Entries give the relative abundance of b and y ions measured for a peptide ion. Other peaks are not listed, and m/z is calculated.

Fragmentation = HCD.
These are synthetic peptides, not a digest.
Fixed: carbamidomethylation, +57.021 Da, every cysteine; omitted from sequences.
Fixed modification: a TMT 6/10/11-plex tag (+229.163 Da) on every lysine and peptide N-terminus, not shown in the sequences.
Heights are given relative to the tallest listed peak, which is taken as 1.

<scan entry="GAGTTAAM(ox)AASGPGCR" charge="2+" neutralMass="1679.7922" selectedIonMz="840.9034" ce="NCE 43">
<productMz>175.12 287.19 335.15 358.23 392.17 415.25 489.22 516.30 546.25 617.35 633.28 662.29 688.38 704.31 759.42 775.35 906.46 977.49</productMz>
<rel>0.93 0.99 0.14 0.78 0.05 0.61 0.52 0.62 0.85 0.78 0.33 0.02 0.95 0.33 1.00 0.59 0.06 0.03</rel>
<assignment>"y1" "b1" "y2" "b2" "y3" "b3" "y4" "b4" "y5" "b5" "y6" "y14^2" "b6" "y7" "b7" "y8" "b8" "b9"</assignment>
</scan>

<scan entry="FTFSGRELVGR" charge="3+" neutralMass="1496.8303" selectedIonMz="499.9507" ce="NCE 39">
<productMz>166.11 175.12 222.65 232.14 331.21 365.22 377.24 393.73 437.25 444.29 463.26 478.29 510.78 527.78 561.31 573.34 584.32 625.35 633.86 662.37 712.39 1167.64</productMz>
<rel>0.01 0.87 0.02 0.53 0.63 0.07 0.41 0.10 0.11 0.73 0.44 1.00 0.17 0.53 0.51 0.74 0.55 0.49 0.31 0.50 0.29 0.04</rel>
<assignment>"y3^2" "y1" "y4^2" "y2" "y3" "y6^2" "b1" "y7^2" "y8^2" "y4" "b6^2" "b2" "y9^2" "b7^2" "y10^2" "y5" "b8^2" "b3" "b9^2" "b10^2" "b4" "b8"</assignment>
</scan>

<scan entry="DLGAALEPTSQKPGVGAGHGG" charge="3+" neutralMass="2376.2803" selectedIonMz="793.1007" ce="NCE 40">
<productMz>270.12 327.14 345.20 398.18 455.20 458.28 515.30 533.30 554.27 586.34 611.29 657.38 708.34 739.90 770.46 835.48 899.50 912.52 990.56 1054.59 1065.60 1097.60 1184.64 1312.69</productMz>
<rel>0.63 0.18 0.96 0.07 0.16 0.25 0.49 0.01 0.03 0.85 0.04 1.00 0.19 0.01 0.32 0.05 0.32 0.02 0.01 0.02 0.02 0.01 0.01 0.02</rel>
<assignment>"y3" "y4" "b1" "y5" "y6" "b2" "b3" "y10^2" "y7" "b4" "y8" "b5" "y9" "y14^2" "b6" "b12^2" "b7" "b14^2" "b16^2" "b18^2" "y10" "b9" "b10" "b11"</assignment>
</scan>

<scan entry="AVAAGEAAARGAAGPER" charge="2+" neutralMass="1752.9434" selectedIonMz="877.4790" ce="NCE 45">
<productMz>175.12 301.21 400.28 401.21 458.24 471.31 529.27 542.35 549.32 599.37 600.31 657.33 727.38 728.41 799.45 870.49 941.53 1026.54 1354.68</productMz>
<rel>0.47 1.00 0.53 0.03 0.06 0.37 0.06 0.19 0.03 0.15 0.04 0.17 0.05 0.24 0.24 0.23 0.06 0.03 0.03</rel>
<assignment>"y1" "b1" "b2" "y3" "y4" "b3" "y5" "b4" "b10^2" "b5" "y6" "y7" "y16^2" "b6" "b7" "b8" "b9" "y11" "y15"</assignment>
</scan>

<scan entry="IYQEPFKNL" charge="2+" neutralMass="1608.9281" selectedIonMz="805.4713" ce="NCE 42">
<productMz>343.25 506.32 603.40 634.38 750.47 763.42 847.52 860.47 976.57 1007.54 1267.69</productMz>
<rel>1.00 0.60 0.32 0.65 0.11 0.48 0.82 0.07 0.13 0.05 0.06</rel>
<assignment>"b1" "b2" "y3" "b3" "y4" "b4" "y5" "b5" "y6" "b6" "y8"</assignment>
</scan>

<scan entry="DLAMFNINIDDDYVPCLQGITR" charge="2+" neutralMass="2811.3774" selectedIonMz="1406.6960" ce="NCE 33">
<productMz>175.12 345.20 446.27 458.28 529.32 574.33 660.36 687.41 807.43 921.47 944.50 1034.55 1043.57 1148.60 1206.63 1261.68 1321.66 1436.68 1491.74 1868.89</productMz>
<rel>0.13 0.39 0.09 0.26 0.48 0.10 0.54 0.07 0.33 0.50 1.00 0.32 0.11 0.19 0.33 0.13 0.15 0.17 0.08 0.08</rel>
<assignment>"y1" "b1" "y4" "b2" "b3" "y5" "b4" "y6" "b5" "b6" "y8" "b7" "y9" "b8" "y10" "b9" "y11" "y12" "b11" "b14"</assignment>
</scan>

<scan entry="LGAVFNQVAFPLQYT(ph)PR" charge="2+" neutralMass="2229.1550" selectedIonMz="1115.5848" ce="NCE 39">
<productMz>175.12 272.17 343.25 400.28 471.31 570.38 717.45 831.49 959.55 1058.62 1129.66 1276.73</productMz>
<rel>0.24 1.00 0.43 0.22 0.65 0.42 0.20 0.18 0.34 0.29 0.30 0.13</rel>
<assignment>"y1" "y2" "b1" "b2" "b3" "b4" "b5" "b6" "b7" "b8" "b9" "b10"</assignment>
</scan>

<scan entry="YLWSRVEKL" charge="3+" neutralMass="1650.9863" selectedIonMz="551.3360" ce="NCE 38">
<productMz>132.10 245.18 393.23 468.27 480.81 489.36 506.32 573.85 582.32 618.40 630.39 692.40 717.47 779.43 1163.64</productMz>
<rel>0.07 0.04 0.61 0.38 0.13 0.81 1.00 0.31 0.36 0.90 0.46 0.90 0.65 0.25 0.06</rel>
<assignment>"y1" "y2^2" "b1" "b5^2" "y6^2" "y2" "b2" "y7^2" "b7^2" "y3" "y8^2" "b3" "y4" "b4" "b7"</assignment>
</scan>

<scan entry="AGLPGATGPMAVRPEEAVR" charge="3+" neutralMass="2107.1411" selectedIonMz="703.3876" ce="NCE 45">
<productMz>175.12 274.19 301.21 345.22 358.23 471.31 474.27 568.37 603.31 625.39 627.83 656.35 696.42 700.36 706.87 753.43 770.90 797.47 819.43 854.49 856.46 882.47 904.48</productMz>
<rel>0.93 0.05 0.38 0.23 1.00 0.96 0.18 0.02 0.03 0.47 0.03 0.06 0.15 0.41 0.02 0.04 0.03 0.07 0.14 0.25 0.02 0.04 0.04</rel>
<assignment>"y1" "y2" "b1" "y3" "b2" "b3" "y4" "b4" "y5" "b5" "y11^2" "y12^2" "b6" "y6" "y13^2" "b14^2" "y15^2" "b7" "y16^2" "b8" "y7" "b16^2" "y18^2"</assignment>
</scan>

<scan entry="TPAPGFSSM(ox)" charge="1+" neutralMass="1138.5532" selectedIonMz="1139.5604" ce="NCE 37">
<productMz>166.05 253.09 331.22 340.12 428.27 487.19 499.31 544.21 596.36 641.26 653.38 712.30 800.45 809.35 887.48 974.51</productMz>
<rel>0.07 0.07 1.00 0.06 0.07 0.03 0.80 0.02 0.02 0.27 0.12 0.02 0.10 0.01 0.05 0.02</rel>
<assignment>"y1" "y2" "b1" "y3" "b2" "y4" "b3" "y5" "b4" "y6" "b5" "y7" "b6" "y8" "b7" "b8"</assignment>
</scan>